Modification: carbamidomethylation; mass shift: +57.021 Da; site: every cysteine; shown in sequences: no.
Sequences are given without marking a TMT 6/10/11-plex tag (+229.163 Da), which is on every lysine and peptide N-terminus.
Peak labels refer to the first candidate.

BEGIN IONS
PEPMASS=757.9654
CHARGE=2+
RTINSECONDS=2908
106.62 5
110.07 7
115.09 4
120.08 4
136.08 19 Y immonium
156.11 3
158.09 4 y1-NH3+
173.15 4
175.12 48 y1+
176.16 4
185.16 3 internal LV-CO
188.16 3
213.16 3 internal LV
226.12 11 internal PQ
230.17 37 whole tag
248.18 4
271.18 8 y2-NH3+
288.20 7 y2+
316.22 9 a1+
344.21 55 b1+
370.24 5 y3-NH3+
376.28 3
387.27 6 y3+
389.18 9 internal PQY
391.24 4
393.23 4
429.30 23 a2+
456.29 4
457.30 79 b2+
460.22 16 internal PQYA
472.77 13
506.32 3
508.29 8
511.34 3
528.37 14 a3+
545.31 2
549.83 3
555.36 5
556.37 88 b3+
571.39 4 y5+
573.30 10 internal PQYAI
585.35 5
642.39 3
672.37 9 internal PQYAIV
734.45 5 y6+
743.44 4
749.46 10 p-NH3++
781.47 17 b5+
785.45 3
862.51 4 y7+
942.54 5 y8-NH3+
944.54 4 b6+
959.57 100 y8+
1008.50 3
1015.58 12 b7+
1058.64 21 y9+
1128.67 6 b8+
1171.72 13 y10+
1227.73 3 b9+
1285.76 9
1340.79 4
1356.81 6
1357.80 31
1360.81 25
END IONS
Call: NLVPQYAIVIR
Certainty: near certain
Formula: C68[13C]4H120N17[15N]O17
Intensity explained: 78%
Backbone bonds with an ion: 10 of 10
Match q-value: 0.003
From protein: Sodium/potassium-transporting ATPase subunit alpha (R4VGQ9)
Protein positions: 177-187
Residues the ladder does not order: none

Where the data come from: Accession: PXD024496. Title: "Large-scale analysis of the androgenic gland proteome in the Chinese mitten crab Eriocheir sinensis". Sample origin: Eriocheir sinensis. The sample: material: androgenic gland. Protein cleavage by trypsin. Instrument used: Q Exactive HF. Fragmentation used: HCD.